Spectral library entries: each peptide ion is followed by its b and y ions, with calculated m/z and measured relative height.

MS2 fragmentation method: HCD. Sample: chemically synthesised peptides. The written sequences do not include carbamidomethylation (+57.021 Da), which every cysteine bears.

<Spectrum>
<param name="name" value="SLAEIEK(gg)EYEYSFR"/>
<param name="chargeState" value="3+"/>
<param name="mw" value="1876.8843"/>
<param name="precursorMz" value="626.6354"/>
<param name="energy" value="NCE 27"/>
<mz>175.119 201.123 272.160 286.645 322.187 401.203 409.219 432.698 514.287 572.283 618.288 643.330 682.810 701.325 739.352 803.873 839.391 864.389 885.468 993.431 1014.510 1177.573 1235.569 1306.616 1364.612 1477.696</mz>
<intensity>8 73 20 3 11 16 35 5 4 61 24 4 23 44 46 20 100 45 3 35 6 2 13 1 8 1</intensity>
<annotation>"y1" "b2" "b3" "y4 2+" "y2" "b4" "y3" "y6 2+" "b5" "y4" "y8 2+" "b6" "y9 2+" "y5" "y10 2+" "y11 2+" "y12 2+" "y6" "b7" "y7" "b8" "b9" "y8" "b10" "y9" "y10"</annotation>
</Spectrum>

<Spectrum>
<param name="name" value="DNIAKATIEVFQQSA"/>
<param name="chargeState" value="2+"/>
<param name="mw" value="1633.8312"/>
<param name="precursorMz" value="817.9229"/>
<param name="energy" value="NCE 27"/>
<mz>177.087 230.077 305.146 343.161 414.198 433.204 478.756 528.290 542.293 580.273 601.824 613.330 665.854 679.341 714.378 729.883 773.399 827.462 921.468 956.505 1055.573 1202.642 1221.647 1292.684 1330.700</mz>
<intensity>35 56 82 48 36 32 18 42 13 38 17 28 13 16 26 48 60 37 6 54 100 43 9 7 27</intensity>
<annotation>"y2" "b2" "y3" "b3" "b4" "y4" "b9 2+" "b10 2+" "b5" "y5" "b11 2+" "b6" "b12 2+" "y6" "b7" "b13 2+" "b14 2+" "b8" "y8" "b9" "b10" "b11" "y11" "y12" "b12"</annotation>
</Spectrum>

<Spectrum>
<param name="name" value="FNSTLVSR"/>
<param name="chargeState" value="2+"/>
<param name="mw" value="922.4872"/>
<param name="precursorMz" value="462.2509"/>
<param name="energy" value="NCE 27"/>
<mz>175.119 262.119 262.151 349.151 361.219 474.303 575.351 662.383 776.426</mz>
<intensity>5 41 14 5 27 40 27 100 27</intensity>
<annotation>"y1" "b2" "y2" "b3" "y3" "y4" "y5" "y6" "y7"</annotation>
</Spectrum>

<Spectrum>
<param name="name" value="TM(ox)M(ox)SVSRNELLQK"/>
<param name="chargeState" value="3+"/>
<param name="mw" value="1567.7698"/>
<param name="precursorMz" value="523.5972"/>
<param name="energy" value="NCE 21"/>
<mz>147.113 249.090 275.171 388.255 396.126 413.183 450.767 494.283 501.340 534.726 543.817 587.333 591.268 647.810 660.851 711.839 734.368</mz>
<intensity>5 23 2 2 3 2 2 10 3 8 6 20 7 5 100 4 16</intensity>
<annotation>"y1" "b2" "y2" "y3" "b3" "b7 2+" "y7 2+" "y8 2+" "y4" "b9 2+" "y9 2+" "y10 2+" "b10 2+" "b11 2+" "y11 2+" "b12 2+" "y12 2+"</annotation>
</Spectrum>

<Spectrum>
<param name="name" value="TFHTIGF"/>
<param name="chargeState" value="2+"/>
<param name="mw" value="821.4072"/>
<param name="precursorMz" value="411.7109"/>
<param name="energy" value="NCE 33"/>
<mz>166.086 223.108 249.123 386.182 487.230 574.298 600.314 657.336 721.367</mz>
<intensity>100 44 7 39 31 4 1 10 2</intensity>
<annotation>"y1" "y2" "b2" "b3" "b4" "y5" "b5" "b6" "y6"</annotation>
</Spectrum>

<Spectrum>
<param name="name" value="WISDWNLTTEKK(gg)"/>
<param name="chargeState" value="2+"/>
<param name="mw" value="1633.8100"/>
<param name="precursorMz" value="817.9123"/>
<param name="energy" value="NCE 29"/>
<mz>261.156 300.171 387.203 389.251 502.230 518.293 567.301 619.341 668.331 688.309 720.389 724.873 802.352 833.473 915.436 947.516 1133.595 1248.622 1335.654 1448.738</mz>
<intensity>20 39 7 30 12 14 2 30 7 4 51 5 5 30 4 39 26 17 100 9</intensity>
<annotation>"y1" "b2" "b3" "y2" "b4" "y3" "y8 2+" "y4" "y10 2+" "b5" "y5" "y11 2+" "b6" "y6" "b7" "y7" "y8" "y9" "y10" "y11"</annotation>
</Spectrum>

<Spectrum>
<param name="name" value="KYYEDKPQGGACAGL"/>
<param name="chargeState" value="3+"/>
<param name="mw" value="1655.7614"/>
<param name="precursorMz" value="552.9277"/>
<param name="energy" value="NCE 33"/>
<mz>132.102 189.123 260.160 292.166 455.229 526.756 555.267 583.777 584.271 601.777 619.296 683.309 699.298 734.830 763.341 827.393 1052.505 1109.526 1237.585</mz>
<intensity>100 86 7 14 11 2 4 7 13 1 33 3 42 5 6 10 2 3 2</intensity>
<annotation>"y1" "y2" "y3" "b2" "b3" "b8 2+" "b9 2+" "b10 2+" "b4" "y12 2+" "b11 2+" "y13 2+" "b5" "b13 2+" "b14 2+" "b6" "b8" "b9" "b11"</annotation>
</Spectrum>

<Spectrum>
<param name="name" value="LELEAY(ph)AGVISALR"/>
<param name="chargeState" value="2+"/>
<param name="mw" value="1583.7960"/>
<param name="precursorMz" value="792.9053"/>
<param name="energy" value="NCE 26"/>
<mz>175.119 243.134 288.203 356.218 359.240 446.272 485.261 550.779 556.298 559.356 615.300 658.425 671.842 715.446 736.363 786.483 799.327 870.365 1026.454 1029.513 1100.550 1139.538 1229.593 1342.677</mz>
<intensity>17 91 6 31 8 46 19 7 11 39 12 12 80 57 3 63 16 12 13 65 100 5 35 22</intensity>
<annotation>"y1" "b2" "y2" "b3" "y3" "y4" "b4" "y10 2+" "b5" "y5" "y11 2+" "y6" "y12 2+" "y7" "y13 2+" "y8" "b6" "b7" "b9" "y9" "y10" "b10" "y11" "y12"</annotation>
</Spectrum>

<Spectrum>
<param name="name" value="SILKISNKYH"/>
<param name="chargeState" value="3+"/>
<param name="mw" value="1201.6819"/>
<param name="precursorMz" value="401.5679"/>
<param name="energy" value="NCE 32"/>
<mz>156.077 201.123 281.143 319.140 324.659 381.201 445.248 447.235 501.790 561.278 648.310 761.394 889.489</mz>
<intensity>100 30 3 59 3 4 53 16 31 15 81 85 11</intensity>
<annotation>"y1" "b2" "y4 2+" "y2" "y5 2+" "y6 2+" "y7 2+" "y3" "y8 2+" "y4" "y5" "y6" "y7"</annotation>
</Spectrum>